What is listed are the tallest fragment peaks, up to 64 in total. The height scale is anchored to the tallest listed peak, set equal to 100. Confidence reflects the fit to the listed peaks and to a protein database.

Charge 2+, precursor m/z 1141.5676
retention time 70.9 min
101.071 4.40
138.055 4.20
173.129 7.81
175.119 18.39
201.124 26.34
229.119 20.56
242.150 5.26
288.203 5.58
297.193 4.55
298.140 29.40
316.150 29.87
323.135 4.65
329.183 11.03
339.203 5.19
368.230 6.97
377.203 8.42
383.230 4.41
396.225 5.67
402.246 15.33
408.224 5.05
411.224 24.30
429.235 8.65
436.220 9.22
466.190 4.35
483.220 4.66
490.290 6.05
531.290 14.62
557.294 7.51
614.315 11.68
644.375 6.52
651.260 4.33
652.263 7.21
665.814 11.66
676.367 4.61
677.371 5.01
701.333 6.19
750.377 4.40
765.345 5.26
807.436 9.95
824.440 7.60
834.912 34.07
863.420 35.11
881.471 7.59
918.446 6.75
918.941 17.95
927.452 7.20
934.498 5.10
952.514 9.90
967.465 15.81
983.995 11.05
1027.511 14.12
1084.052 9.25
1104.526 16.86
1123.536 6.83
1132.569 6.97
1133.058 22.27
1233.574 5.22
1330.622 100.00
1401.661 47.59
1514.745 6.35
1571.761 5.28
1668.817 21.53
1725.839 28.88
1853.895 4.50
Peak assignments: y10 1330.622, y11 1401.661, y15²⁺ 863.420, y14²⁺ 834.912, b3 316.150, b3-H2O 298.140, y15 1725.839, a2 201.124, b4-H2O 411.224, p-NH3²⁺ 1133.058, y14 1668.817, b2 229.119, y1 175.119, y16-NH3²⁺ 918.941, y8 1104.526, y7 967.465, y3 402.246, y4 531.290, y18²⁺ 1027.511, b6 614.315, y10²⁺ 665.814, y17²⁺ 983.995, int SLQ 329.183, y6 807.436, b10 952.514, y19²⁺ 1084.052, b4 429.235, b9 881.471, b5 557.294, y16²⁺ 927.452, p-H2O²⁺ 1132.569, y16-H2O²⁺ 918.446, y5 644.375, y12 1514.745, y11²⁺ 701.333, int LQGP 396.225, y2 288.203, y13 1571.761, int LQ 242.150, y9 1233.574, int PGLA 339.203, b10-H2O 934.498, y16 1853.895, immonium Q 101.071, b8-H2O 750.377
Top candidate: DISLQGPGLAPEHC[+57.0215]YIENLR
Est. probability: 99%
Monoisotopic mass: 2281.1161 Da | Error: +2.0 ppm | Matched intensity: 87% | Protein's organism: Homo sapiens | Order not fixed by the main ion series: none

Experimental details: organism=Homo sapiens. Conditions of this sample: material: kidney tissue; method: LC-MS/MS, Q Exactive HF. The sample was digested using trypsin. The technique used to fragment the peptides was HCD.